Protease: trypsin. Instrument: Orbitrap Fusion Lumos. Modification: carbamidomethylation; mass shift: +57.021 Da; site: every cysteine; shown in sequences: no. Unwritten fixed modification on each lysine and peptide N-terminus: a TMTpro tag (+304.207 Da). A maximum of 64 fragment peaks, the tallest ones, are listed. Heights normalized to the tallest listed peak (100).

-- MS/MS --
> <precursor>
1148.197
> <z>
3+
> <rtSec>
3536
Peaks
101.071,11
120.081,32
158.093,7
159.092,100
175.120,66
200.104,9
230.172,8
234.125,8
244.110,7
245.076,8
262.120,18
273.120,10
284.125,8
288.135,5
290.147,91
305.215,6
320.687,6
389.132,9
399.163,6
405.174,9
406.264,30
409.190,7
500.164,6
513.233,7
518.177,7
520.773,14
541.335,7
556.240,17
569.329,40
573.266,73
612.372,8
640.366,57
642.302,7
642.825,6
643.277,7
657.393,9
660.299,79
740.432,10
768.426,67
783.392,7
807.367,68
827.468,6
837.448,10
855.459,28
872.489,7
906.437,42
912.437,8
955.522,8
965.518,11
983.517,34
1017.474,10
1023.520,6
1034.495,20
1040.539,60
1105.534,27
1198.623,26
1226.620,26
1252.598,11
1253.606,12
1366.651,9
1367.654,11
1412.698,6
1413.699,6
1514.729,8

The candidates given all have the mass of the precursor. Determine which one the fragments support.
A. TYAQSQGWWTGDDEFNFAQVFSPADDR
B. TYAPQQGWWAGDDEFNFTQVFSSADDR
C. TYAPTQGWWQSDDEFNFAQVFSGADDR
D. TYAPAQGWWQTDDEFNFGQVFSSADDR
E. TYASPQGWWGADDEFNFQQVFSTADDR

A, peptide TYAQSQGWWTGDDEFNFAQVFSPADDR. Matched b and y ions by option: 20 for A, 6 for B, 6 for C, 6 for D and 6 for E.

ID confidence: near certain
Peak annotations: {"101.071": "imm Q", "120.081": "imm F", "158.093": "y1-NH3+", "159.092": "imm W", "175.120": "y1+", "200.104": "AQ internal", "234.125": "FN-CO internal", "244.110": "GW internal", "245.076": "DE internal", "262.120": "FN internal", "273.120": "y2-NH3+", "284.125": "PAD internal", "288.135": "WT internal", "290.147": "y2+", "305.215": "tag ion", "389.132": "TGDD internal", "405.174": "y3+", "406.264": "b1+", "409.190": "FNF internal", "541.335": "a2+", "556.240": "y5-NH3+", "569.329": "b2+", "573.266": "y5+", "612.372": "a3+", "640.366": "b3+", "643.277": "y6-NH3+", "660.299": "y6+", "740.432": "a4+", "768.426": "b4+", "807.367": "y7+", "827.468": "a5+", "837.448": "b5-H2O+", "855.459": "b5+", "906.437": "y8+", "955.522": "a6+", "983.517": "b6+", "1017.474": "y9-NH3+", "1023.520": "b7-NH3+", "1034.495": "y9+", "1040.539": "b7+", "1105.534": "y10+", "1198.623": "a8+", "1226.620": "b8+", "1252.598": "y11+", "1253.606": "y11+ isotope", "1366.651": "y12+", "1367.654": "y12+ isotope", "1412.698": "b9+", "1413.699": "b9+ isotope"}